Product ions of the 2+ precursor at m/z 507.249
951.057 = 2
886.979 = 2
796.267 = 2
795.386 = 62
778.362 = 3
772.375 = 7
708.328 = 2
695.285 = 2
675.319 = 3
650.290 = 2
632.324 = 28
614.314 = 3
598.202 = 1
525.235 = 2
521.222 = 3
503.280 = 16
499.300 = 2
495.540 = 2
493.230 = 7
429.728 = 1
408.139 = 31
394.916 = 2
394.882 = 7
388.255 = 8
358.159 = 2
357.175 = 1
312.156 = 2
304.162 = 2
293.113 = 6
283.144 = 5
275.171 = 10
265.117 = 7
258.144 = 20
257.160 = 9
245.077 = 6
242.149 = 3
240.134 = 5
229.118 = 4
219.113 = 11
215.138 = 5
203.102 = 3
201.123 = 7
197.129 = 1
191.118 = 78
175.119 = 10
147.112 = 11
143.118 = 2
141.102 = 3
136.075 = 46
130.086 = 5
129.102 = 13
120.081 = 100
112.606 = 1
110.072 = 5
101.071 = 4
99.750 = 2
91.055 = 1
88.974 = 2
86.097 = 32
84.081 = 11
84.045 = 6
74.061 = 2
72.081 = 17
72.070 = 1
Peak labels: 147.112 (y1+ +K) | 275.171 (y2+ +Q) | 388.255 (y3+ +I) | 503.280 (y4+ +D) | 632.324 (y5+ +E) | 795.386 (y6+ +Y) | 219.113 (b2+ +AF) | 129.102 (y1-H2O+) | 130.086 (y1-NH3+) | 257.160 (y2-H2O+) | 258.144 (y2-NH3+) | 614.314 (y5-H2O+) | 778.362 (y6-NH3+) | 191.118 (a2+) | 201.123 (internal-DI-CO) | 229.118 (internal-DI) | 242.149 (internal-IQ) | 245.077 (internal-ED) | 265.117 (internal-YE-CO) | 293.113 (internal-YE) | 357.175 (internal-DIQ) | 358.159 (internal-EDI) | 408.139 (internal-YED) | 521.222 (internal-YEDI) | 84.045 (imm(E-H2O)) | 84.081 (imm(K-NH3)) | 86.097 (imm(L/I)) | 101.071 (imm(Q)) | 120.081 (imm(F)) | 136.075 (imm(Y))
Likeliest peptide: AFYEDIQK [0.99]
Modified residues: none
Chemical formula: C47H68N10O15
Monoisotopic mass: 1012.4866 Da
Matched intensity: 83%
Cleavages seen: 6 of 7
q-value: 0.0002
Protein: Sh3-containing grb2-like protein 1 (Endophilin II) (A0A3Q0KKB5)
Measured neutral mass: 1012.483 Da
Residues the ladder does not order: A1-F2

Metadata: Origin (species): Schistosoma mansoni. The sample was digested using trypsin. The mass spectrometer used for acquisition was Q Exactive HF.